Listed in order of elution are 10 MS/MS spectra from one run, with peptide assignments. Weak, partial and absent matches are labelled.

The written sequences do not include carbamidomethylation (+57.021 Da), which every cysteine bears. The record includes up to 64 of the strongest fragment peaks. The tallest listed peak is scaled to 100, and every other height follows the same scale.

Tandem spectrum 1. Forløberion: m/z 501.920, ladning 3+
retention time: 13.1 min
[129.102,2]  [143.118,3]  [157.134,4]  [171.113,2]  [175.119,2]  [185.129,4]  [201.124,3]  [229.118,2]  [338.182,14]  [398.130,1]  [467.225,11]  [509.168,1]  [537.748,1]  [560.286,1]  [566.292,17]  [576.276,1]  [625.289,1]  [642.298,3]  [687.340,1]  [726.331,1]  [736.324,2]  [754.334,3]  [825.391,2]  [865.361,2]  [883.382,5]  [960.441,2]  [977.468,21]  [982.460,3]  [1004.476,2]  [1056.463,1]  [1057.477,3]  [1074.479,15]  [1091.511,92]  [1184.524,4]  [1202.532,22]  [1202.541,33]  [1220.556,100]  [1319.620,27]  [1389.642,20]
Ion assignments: y1 +R at 175.119, y2 +Y at 338.182, y3 +E at 467.225, y4 +V at 566.292, y8 at 977.468, y9 +N at 1091.511, y10 +E at 1220.556, y11 +V at 1319.620, b2 +IA at 185.129, y8-NH3 at 960.441, y9-NH3 at 1074.479, y9-NH3^2 at 537.748, y10-H2O at 1202.541, a2 at 157.134, internal-AV-CO at 143.118, internal-AV at 171.113, internal-VE-CO at 201.124, internal-VE at 229.118, internal-END(-h2o)G at 398.130
Putative peptide: IAVEND(-h2o)GEKVEYR (prob. 0.50); else IAVENDGE(-h2o)KVEYR (prob. 0.30); else anything else (prob. 0.20)
The peaks do not settle the modification site.
Precursor neutral mass: 1502.738 Da

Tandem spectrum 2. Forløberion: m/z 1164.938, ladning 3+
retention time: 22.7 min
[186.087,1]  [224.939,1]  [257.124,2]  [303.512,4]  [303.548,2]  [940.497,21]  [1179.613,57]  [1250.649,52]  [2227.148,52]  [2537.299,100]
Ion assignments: y8 at 940.497, y11 +PAA at 1179.613, y12 +A at 1250.649, y23 at 2227.148, y27 at 2537.299, internal-GQ at 186.087, internal-QQ at 257.124
Putative peptide: LQAGQLSQQPAAAPITGAQGGSHAAPAAPAVQNQQR with an M+2 precursor (prob. 0.60); else anything else (prob. 0.40)
Precursor neutral mass: 3491.792 Da (M+2 peak)

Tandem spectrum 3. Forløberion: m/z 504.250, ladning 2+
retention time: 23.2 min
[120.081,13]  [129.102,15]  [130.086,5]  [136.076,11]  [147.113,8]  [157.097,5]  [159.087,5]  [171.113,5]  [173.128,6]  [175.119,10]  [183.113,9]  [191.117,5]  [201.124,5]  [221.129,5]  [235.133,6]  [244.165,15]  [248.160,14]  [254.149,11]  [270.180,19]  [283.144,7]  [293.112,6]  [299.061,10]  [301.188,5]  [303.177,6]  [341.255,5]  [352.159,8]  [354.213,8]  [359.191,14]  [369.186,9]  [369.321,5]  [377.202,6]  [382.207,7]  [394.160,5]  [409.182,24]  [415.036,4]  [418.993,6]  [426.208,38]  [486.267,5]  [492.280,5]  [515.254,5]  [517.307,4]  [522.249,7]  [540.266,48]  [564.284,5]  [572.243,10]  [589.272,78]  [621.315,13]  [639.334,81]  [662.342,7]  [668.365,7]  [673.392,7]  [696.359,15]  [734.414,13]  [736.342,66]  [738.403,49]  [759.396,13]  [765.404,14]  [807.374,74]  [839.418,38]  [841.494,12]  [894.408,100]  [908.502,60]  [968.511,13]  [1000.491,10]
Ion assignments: y1 +R at 175.119, y3 +PD(-h2o) at 369.186, y4 +G at 426.208, y5 +Y at 589.272, y6 +F at 736.342, y7 +A at 807.374, y8 +S at 894.408, b2 +LS at 201.124, y3-NH3 at 352.159, y4-NH3 at 409.182, y5-NH3 at 572.243, b2-H2O at 183.113, b3-H2O at 254.149, b5-H2O at 564.284, a2 at 173.128, a3 at 244.165, F immonium at 120.081, Y immonium at 136.076
Putative peptide: LSAFYGPD(-h2o)R (prob. 0.90)
Explained intensity: 45%; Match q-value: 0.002; Precursor neutral mass: 1006.485 Da

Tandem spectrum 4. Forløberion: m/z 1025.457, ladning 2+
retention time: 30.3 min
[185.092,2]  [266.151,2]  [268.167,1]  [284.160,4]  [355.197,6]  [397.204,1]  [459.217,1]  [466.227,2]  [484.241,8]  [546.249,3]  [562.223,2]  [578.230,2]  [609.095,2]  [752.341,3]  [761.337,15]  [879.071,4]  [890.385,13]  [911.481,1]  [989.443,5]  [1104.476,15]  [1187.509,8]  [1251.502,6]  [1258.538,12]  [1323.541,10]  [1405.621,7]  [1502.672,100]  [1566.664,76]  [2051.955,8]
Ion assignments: y5 at 459.217, y6 +S at 546.249, y8 +SQ at 761.337, y9 +E at 890.385, y10 +V at 989.443, y11 +D at 1104.476, y12 +M(ox) at 1251.502, y15 +PFA at 1566.664, b2 +SP at 185.092, b3 +V at 284.160, b4 +A at 355.197, b5 +E at 484.241, y12-CH4SO at 1187.509, y14-CH4SO at 1405.621, y15-CH4SO at 1502.672, b3-H2O at 266.151, b5-H2O at 466.227, internal-PVAE at 397.204
Putative peptide: SPVAEPFAM(ox)DVESQSSD(-h2o)GAK (prob. 0.65); else SPVAEPFAM(ox)DVESQSS(-h2o)DGAK (prob. 0.20); else anything else (prob. 0.15)
The peaks do not settle the modification site.
Precursor neutral mass: 2048.899 Da

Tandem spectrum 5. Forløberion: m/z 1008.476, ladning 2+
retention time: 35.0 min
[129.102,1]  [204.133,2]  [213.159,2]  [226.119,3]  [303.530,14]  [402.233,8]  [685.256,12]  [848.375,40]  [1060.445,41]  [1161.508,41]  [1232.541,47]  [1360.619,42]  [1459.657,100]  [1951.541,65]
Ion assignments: y7 at 848.375, y9 +PD at 1060.445, y10 +T at 1161.508, y11 +A at 1232.541, y12 +Q at 1360.619, y13 +V at 1459.657, b3-H2O at 226.119, internal-IV at 213.159
Putative peptide: GSVEAIVQATPDEVSS(fo)ENR (prob. 0.20); else GSVEAIVQATPDEVS(fo)SENR (prob. 0.20); else anything else (prob. 0.60)
The peaks do not settle the modification site.
Precursor neutral mass: 2014.937 Da

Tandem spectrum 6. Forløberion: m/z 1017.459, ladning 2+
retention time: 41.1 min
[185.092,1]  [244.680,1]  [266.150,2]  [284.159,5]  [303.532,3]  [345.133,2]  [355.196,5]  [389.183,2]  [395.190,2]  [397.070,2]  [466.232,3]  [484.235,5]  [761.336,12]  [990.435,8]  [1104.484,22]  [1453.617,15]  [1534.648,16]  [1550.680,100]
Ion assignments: y8 at 761.336, y11 +DVE at 1104.484, y14 +FAM at 1453.617, y15 +P at 1550.680, b2 +SP at 185.092, b3 +V at 284.159, b4 +A at 355.196, b5 +E at 484.235, b3-H2O at 266.150, b5-H2O at 466.232
Putative peptide: SPVAEPFAMDVESQSSD(-h2o)GAK (prob. 0.20); else SPVAEPFAMDVES(-h2o)QSSDGAK (prob. 0.05); else SPVAEPFAMDVESQS(-h2o)SDGAK (prob. 0.05); else SPVAEPFAMDVESQSS(-h2o)DGAK (prob. 0.05); else anything else (prob. 0.65)
The peaks do not settle the modification site.
Precursor neutral mass: 2032.903 Da

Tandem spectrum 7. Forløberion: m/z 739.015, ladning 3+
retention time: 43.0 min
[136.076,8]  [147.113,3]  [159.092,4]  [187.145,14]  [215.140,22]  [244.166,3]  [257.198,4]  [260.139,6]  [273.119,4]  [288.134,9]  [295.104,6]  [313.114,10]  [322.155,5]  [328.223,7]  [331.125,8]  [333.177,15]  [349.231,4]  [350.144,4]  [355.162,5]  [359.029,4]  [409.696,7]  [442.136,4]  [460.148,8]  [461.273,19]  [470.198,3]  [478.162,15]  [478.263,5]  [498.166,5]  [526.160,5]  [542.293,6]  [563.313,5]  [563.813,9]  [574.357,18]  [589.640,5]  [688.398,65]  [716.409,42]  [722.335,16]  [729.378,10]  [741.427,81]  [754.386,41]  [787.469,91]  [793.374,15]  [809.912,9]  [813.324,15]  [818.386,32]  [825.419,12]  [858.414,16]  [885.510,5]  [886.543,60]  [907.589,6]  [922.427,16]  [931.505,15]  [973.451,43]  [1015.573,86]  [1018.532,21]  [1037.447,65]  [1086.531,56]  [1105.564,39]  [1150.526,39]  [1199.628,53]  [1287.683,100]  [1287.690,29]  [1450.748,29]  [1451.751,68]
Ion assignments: y1 +K at 147.113, y3 +GE at 333.177, y4 +K at 461.273, y5 +L at 574.357, y6 +N at 688.398, y7 +V at 787.469, y8 +V at 886.543, y9 +E at 1015.573, y12 +SGQ at 1287.690, y13 +Y at 1450.748, b3 +(fo)-STN at 331.125, b4 +M(ox) at 478.162, y10-H2O^2 at 563.313, y10-NH3^2 at 563.813, y14-H2O^2 at 809.912, b3-H2O at 313.114, b4-H2O at 460.148, internal-SGQ at 273.119, Y immonium at 136.076, W immonium at 159.092
Putative peptide: (fo)-STNM(ox)TWYSGQEVVNLKGEK (prob. 0.80); else anything else (prob. 0.20)
Precursor neutral mass: 2214.023 Da

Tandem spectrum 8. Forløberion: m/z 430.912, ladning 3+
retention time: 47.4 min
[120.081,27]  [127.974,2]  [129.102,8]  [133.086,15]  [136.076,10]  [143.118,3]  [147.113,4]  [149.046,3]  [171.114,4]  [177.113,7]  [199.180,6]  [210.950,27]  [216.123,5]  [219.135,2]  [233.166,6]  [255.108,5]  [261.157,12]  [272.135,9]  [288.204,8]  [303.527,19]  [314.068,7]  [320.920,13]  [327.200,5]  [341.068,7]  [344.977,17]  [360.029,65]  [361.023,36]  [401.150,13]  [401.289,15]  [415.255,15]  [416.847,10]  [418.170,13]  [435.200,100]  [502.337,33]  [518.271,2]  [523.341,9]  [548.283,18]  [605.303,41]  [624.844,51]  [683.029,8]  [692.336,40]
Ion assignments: y2 +D(-h2o)R at 272.135, y3 +Y at 435.200, y4 +L at 548.283, y5 +G at 605.303, y6 +S at 692.336, b4 at 502.337, y2-NH3 at 255.108, y3-NH3 at 418.170, internal-GL-CO at 143.118, internal-GL at 171.114, F immonium at 120.081, Y immonium at 136.076
Putative peptide: KLFLPSGLYD(-h2o)R (prob. 0.85); else anything else (prob. 0.15)
Explained intensity: 43%; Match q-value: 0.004; Precursor neutral mass: 1289.714 Da

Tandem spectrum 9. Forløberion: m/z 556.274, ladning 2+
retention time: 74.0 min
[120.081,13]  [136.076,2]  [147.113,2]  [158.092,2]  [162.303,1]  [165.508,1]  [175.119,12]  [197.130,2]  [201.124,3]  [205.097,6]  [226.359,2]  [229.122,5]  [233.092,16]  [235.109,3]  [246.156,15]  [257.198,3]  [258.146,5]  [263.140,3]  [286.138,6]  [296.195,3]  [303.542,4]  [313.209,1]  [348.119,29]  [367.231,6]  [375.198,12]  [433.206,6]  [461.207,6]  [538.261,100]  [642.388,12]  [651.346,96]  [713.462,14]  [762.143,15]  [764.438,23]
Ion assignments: y1 +R at 175.119, y2 +A at 246.156, y3 +E at 375.198, y4 +Y at 538.261, y5 +I at 651.346, b2 +(fo)-GF at 233.092, b3 +D at 348.119, b4 +L at 461.207, y1-NH3 at 158.092, a2 at 205.097, a4 at 433.206, F immonium at 120.081, Y immonium at 136.076
Putative peptide: (fo)-GFDLIYEAR (prob. 0.85); else anything else (prob. 0.15)
Explained intensity: 74%; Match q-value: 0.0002; Precursor neutral mass: 1110.533 Da

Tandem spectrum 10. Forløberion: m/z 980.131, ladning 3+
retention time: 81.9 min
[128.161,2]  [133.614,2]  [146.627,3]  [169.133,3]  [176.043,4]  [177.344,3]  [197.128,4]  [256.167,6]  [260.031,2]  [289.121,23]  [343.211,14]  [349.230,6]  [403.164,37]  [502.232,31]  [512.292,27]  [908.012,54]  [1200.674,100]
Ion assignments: y4 at 512.292, b2 +(fo)-IM(ox) at 289.121, b3 +N at 403.164, b4 +V at 502.232
Putative peptide: (fo)-IM(ox)NVIGEPVDEQGPIECSEVWSIHR (prob. 0.40); else anything else (prob. 0.60)
Precursor neutral mass: 2937.371 Da

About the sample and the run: Source species: Chlamydomonas reinhardtii. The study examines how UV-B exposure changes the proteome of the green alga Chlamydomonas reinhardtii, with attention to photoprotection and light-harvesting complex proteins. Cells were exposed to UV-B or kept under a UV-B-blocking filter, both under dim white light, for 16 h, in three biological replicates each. Conditions of this sample: material: cells, membrane-enriched pellet; treatment: control (UV-B blocked); time: 16 h; medium: High Salt Medium. The digest was prepared with trypsin. The mass spectrometer used for acquisition was Q Exactive HF.